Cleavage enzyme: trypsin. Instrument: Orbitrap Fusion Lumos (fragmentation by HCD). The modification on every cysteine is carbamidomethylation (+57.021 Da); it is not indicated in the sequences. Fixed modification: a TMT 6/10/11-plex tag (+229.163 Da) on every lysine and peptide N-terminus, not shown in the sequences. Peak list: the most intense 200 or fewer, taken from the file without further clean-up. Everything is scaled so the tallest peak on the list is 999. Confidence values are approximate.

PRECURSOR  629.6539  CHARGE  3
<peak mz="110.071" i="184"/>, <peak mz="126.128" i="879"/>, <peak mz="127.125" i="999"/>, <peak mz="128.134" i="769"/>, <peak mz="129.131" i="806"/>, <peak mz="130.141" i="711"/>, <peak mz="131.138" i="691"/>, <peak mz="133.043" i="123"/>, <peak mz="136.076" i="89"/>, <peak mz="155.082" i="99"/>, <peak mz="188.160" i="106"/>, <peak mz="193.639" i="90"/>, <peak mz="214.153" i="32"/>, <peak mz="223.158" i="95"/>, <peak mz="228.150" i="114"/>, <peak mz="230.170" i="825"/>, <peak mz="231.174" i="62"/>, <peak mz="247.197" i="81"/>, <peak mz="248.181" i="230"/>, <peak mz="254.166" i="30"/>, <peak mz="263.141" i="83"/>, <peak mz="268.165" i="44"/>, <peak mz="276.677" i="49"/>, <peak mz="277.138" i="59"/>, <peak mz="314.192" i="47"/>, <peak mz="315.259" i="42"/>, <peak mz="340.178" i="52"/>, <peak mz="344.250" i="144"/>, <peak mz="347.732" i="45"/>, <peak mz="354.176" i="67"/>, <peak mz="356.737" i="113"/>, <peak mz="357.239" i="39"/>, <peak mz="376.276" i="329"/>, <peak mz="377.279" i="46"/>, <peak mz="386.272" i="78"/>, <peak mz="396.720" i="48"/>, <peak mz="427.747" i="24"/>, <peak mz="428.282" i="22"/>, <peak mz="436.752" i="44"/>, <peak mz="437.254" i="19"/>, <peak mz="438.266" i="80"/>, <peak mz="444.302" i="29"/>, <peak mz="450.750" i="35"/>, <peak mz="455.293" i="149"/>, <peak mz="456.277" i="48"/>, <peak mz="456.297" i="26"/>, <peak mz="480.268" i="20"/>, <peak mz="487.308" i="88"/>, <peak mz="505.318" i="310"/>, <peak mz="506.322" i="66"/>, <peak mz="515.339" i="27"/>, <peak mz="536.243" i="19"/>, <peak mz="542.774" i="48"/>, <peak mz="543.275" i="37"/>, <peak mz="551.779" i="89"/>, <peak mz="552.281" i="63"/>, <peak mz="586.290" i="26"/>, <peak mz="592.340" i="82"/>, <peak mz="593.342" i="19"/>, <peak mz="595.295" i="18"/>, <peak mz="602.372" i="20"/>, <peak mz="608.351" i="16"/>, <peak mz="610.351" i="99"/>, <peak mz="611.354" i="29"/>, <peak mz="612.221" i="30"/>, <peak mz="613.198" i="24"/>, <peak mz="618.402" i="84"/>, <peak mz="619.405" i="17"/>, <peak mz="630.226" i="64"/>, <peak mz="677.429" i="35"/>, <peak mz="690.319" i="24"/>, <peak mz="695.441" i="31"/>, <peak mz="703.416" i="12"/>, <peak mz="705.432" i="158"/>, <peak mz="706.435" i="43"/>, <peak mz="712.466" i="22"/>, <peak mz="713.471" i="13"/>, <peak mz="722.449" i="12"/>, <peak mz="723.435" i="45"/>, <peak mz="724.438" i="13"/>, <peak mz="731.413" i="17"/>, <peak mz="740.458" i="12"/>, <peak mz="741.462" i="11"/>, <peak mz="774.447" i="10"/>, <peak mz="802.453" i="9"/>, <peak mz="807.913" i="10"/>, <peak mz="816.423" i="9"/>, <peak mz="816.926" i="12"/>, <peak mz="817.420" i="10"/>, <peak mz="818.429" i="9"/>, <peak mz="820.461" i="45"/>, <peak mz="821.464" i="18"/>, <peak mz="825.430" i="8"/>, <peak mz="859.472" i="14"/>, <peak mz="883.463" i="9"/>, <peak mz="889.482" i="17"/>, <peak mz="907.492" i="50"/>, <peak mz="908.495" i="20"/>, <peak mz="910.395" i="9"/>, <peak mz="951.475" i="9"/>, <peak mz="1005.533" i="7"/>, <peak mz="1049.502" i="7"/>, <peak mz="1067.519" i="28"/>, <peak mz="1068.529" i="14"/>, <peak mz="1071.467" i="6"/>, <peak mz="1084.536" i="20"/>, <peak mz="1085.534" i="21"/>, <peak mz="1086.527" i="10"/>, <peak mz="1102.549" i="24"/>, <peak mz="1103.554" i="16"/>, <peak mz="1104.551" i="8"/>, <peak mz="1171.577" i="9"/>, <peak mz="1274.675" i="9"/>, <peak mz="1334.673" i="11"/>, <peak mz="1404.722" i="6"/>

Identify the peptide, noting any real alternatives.
* RS[Phospho]PGLCSDSLEK [0.98]

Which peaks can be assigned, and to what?
y1 at 376.276; y2 at 505.318; y3 at 618.402; y4 at 705.432; y5 at 820.461; y6 at 907.492; y7 at 1067.519; y10 at 1334.673; b1 at 386.272; b1^2 at 193.639; b2^2 at 277.138; b4^2 at 354.176; y2-H2O at 487.308; y5-H2O at 802.453; y6-H2O at 889.482; b2-H3PO4 at 455.293; b2-NH3 at 536.243; b2-H3PO4^2 at 228.150; b3-H3PO4^2 at 276.677; b4-NH3 at 690.319; b5-H3PO4 at 722.449; b8-H3PO4 at 1084.536; b8-H3PO4^2 at 542.774; b9-H3PO4 at 1171.577; b9-H3PO4^2 at 586.290; int PGL at 268.165; C(cam) immonium at 133.043; tag ion at 230.170; reporter at 126.128; reporter at 127.125; reporter at 128.134; reporter at 129.131; reporter at 130.141; reporter at 131.138; tag ion+i at 231.174; y1+i at 377.279; b2-H3PO4+i at 456.297; y2+i at 506.322; b8-H3PO4^2+i at 543.275; y3+i at 619.405; y4+i at 706.435; y5+i at 821.464; y6+i at 908.495; y7+i at 1068.529; b8-H3PO4+i at 1085.534

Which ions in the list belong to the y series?
y1, y2, y3, y4, y5, y6, y7 and y10.